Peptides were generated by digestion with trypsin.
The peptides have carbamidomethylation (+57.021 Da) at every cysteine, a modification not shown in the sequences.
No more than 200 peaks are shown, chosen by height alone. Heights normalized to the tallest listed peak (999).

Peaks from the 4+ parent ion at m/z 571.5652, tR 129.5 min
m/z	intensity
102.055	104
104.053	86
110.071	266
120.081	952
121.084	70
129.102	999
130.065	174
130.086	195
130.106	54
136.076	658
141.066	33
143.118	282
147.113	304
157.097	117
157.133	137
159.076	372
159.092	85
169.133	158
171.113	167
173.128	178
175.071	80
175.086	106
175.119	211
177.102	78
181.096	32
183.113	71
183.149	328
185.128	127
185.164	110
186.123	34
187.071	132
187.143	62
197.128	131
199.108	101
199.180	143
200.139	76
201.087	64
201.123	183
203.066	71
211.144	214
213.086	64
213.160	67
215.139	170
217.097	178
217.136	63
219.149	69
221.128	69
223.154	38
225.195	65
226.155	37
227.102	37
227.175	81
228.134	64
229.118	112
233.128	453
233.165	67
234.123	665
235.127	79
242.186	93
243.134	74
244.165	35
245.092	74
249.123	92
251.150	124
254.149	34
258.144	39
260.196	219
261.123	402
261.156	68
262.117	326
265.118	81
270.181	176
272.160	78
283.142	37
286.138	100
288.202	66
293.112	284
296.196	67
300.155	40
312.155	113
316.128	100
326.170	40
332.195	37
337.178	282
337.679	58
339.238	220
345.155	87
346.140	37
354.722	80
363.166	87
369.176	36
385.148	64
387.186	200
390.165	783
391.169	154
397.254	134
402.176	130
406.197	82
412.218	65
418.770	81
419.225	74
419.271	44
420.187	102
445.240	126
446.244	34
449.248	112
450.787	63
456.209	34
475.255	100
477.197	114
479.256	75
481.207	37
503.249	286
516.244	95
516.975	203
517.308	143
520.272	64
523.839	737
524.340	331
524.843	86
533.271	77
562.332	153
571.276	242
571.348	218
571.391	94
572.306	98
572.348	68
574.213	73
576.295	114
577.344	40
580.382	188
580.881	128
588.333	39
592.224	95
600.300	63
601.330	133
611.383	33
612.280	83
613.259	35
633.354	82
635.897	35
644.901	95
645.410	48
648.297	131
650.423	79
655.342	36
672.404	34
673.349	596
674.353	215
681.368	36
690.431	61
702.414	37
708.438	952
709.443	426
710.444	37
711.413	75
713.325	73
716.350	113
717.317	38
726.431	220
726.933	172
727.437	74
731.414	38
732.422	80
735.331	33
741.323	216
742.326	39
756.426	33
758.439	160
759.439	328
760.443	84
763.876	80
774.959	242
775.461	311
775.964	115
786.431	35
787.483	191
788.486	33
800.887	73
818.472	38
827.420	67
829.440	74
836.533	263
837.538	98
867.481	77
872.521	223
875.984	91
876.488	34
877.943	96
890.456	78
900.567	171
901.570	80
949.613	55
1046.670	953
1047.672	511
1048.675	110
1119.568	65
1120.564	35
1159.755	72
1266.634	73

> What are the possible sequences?
1. NFTGIDSPYEIPIKPTLHIK 99%

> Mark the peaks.
immonium E (102.055), immonium H (110.071), immonium F (120.081), immonium F 13C (121.084), y(1)-H2O (129.102), y(1)-NH3 (130.086), y(1)-H2O 13C (130.106), immonium Y (136.076), y(1) (147.113), a(2) (234.123), a(2) 13C (235.127), y(2)-H2O (242.186), b(2)-NH3 (245.092), internal-TGI-H2O (254.149), y(2) (260.196), b(2) (262.117), internal-TGI (272.160), internal-GID (286.138), internal-PIK (339.238), b(3)-H2O (345.155), b(3)-NH3 (346.140), y(6)^2 (354.722), b(3) (363.166), internal-TGID (387.186), internal-PYE (390.165), internal-PYE 13C (391.169), y(3) (397.254), b(4)-H2O (402.176), internal-YEI (406.197), y(7)^2 (418.770), internal-FTGI (419.225), y(7)^2 13C (419.271), b(4) (420.187), internal-PTLH (449.248), internal-SPYE (477.197), internal-PYEI (503.249), b(5)-NH3 (516.244), y(13)^3 (516.975), y(13)^3 13C (517.308), y(9)^2 (523.839), y(9)^2 13C (524.340), y(9)^2 13C2 (524.843), b(5) (533.271), internal-PTLHI (562.332), y(10)^2 (580.382), y(10)^2 13C (580.881), internal-PYEIP (600.300), y(5) (611.383), y(11)-H2O^2 (635.897), y(11)^2 (644.901), b(6) (648.297), internal-PIKPTL (650.423), y(6)-H2O (690.431), y(6) (708.438), y(6) 13C (709.443), y(6) 13C2 (710.444), b(7)-H2O (717.317), y(12)^2 (726.431), y(12)^2 13C (726.933), y(12)^2 13C2 (727.437), b(7) (735.331), y(13)^2 (774.959), y(13)^2 13C (775.461), y(13)^2 13C2 (775.964), y(14)^2 (818.472), y(7) (836.533), y(7) 13C (837.538), y(15)-NH3^2 (867.481), y(15)^2 (875.984), y(15)^2 13C (876.488), y(8) (949.613), y(9) (1046.670), y(9) 13C (1047.672), y(9) 13C2 (1048.675), y(10) (1159.755)

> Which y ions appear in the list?
y1, y2, y3, y5, y6, y7, y8, y9, y10, y11, y12, y13, y14 and y15.

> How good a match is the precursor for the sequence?
The calculated m/z comes out at 571.5650, for an error of +0.3 ppm.